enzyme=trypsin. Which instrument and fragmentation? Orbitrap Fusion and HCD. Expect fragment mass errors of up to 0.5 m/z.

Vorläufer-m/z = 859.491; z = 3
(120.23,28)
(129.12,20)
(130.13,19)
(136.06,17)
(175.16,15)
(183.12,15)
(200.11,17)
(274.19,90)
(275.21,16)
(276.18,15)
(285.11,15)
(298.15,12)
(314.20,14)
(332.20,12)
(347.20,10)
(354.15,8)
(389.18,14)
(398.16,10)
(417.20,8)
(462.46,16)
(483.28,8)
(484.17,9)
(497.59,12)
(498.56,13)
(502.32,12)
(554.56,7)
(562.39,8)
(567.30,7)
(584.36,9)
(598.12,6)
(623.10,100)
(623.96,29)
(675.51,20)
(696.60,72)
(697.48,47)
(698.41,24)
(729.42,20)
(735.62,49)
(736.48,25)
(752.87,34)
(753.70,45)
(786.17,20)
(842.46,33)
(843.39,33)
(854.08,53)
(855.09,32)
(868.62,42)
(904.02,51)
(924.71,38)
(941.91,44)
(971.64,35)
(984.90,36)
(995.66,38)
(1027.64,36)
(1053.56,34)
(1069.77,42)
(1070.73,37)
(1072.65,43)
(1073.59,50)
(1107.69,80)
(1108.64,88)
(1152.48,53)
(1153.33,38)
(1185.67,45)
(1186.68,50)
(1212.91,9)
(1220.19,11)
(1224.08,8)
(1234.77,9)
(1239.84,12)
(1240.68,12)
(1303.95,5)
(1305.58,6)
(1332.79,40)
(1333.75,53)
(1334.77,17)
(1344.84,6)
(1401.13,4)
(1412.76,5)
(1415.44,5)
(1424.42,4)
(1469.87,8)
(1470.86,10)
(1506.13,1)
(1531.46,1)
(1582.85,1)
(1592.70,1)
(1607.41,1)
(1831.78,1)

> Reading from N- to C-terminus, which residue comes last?
Arginine, i.e. R.

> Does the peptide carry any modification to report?
No reportable modification.

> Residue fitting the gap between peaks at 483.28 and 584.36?
Taking the difference yields 101.08, in agreement with threonine (T), residue mass 101.05.

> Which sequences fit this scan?
NRLVTLPEAIHFLTEIQVLDVR
Match probability: 99%

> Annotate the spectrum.
- y1, 175.16
- y2, 274.19
- y3, 389.18
- y4, 502.32
- y6, 729.42
- y7, 842.46
- y8, 971.64
- y9, 1072.65
- y10, 1185.67
- y11, 1332.79
- y12, 1469.87
- y12++, 735.62
- y13, 1582.85
- b2++, 136.06
- b4, 483.28
- b5, 584.36
- b7++, 398.16
- b8++, 462.46
- b10, 1107.69
- b10++, 554.56
- b11++, 623.10
- b12++, 696.60
- b13++, 752.87
- b16++, 924.71
- b20++, 1152.48
- b5-NH3, 567.30
- imm(F), 120.23

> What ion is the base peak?
The signal at m/z 623.10 corresponds to b11++, namely the first 11 residues (NRLVTLPEAIH), charge 2+.

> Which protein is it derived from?
Protein flightless-1 homolog (Flii, Q9JJ28), residues 350 to 371.

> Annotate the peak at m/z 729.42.
m/z 729.42: y6, the last 6 residues (QVLDVR), charge 1+.

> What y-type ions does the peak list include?
y1, y2, y3, y4, y6, y7, y8, y9, y10, y11, y12 and y13.